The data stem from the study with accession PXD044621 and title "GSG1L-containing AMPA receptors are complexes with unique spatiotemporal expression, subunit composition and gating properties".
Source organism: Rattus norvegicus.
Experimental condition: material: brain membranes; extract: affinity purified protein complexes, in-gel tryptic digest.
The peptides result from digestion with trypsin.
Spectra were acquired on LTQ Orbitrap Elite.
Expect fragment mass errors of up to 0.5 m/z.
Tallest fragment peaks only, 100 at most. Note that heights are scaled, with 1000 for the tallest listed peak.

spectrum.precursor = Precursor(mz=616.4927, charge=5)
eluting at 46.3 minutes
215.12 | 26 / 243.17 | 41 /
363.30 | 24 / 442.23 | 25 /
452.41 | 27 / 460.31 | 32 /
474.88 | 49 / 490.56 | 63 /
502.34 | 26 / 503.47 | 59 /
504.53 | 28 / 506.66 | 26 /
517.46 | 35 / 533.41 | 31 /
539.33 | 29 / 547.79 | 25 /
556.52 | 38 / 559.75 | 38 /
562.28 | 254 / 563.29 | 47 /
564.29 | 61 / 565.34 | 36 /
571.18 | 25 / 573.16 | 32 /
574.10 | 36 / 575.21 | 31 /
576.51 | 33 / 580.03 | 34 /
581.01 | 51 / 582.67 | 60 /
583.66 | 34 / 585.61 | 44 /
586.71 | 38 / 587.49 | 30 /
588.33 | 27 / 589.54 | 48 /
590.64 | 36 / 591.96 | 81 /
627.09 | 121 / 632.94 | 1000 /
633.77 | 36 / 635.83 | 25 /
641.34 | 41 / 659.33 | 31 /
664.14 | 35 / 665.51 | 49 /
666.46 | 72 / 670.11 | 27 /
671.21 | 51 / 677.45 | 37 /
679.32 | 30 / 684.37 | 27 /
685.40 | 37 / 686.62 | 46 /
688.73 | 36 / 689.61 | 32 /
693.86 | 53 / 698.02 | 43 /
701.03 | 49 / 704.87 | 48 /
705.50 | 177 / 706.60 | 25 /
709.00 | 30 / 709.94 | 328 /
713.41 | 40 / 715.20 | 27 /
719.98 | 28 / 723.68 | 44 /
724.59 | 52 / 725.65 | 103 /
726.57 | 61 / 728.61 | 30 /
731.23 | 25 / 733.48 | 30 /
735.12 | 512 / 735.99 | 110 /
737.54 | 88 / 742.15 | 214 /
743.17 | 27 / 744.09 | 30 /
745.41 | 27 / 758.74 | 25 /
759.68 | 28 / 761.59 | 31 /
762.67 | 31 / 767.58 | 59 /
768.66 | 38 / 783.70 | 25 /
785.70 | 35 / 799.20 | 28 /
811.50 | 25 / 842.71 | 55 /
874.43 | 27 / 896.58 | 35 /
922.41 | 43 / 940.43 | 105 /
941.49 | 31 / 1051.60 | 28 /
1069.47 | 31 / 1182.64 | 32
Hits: {"LEEM(+15.99)GFKDTDPDSKPFSLQETYEAKR as its M+1 isotope": "75%", "LEEM(+15.99)GFKDTDPDSKPFSLQ(+0.98)ETYEAKR": "10%", "other": "15%"}
Observed mass: 3077.427 Da (M+1 peak)
What each peak is under the best match:
mz,ion
243.17,b2
503.47,y4
562.28,y14+++
576.51,b5
591.96,b10++
632.94,y16+++
666.46,y5
705.50,b6-H2O
706.60,b6-H2O 13C
735.12,y12++
767.58,y6
768.66,y6 13C
896.58,y7
1182.64,b10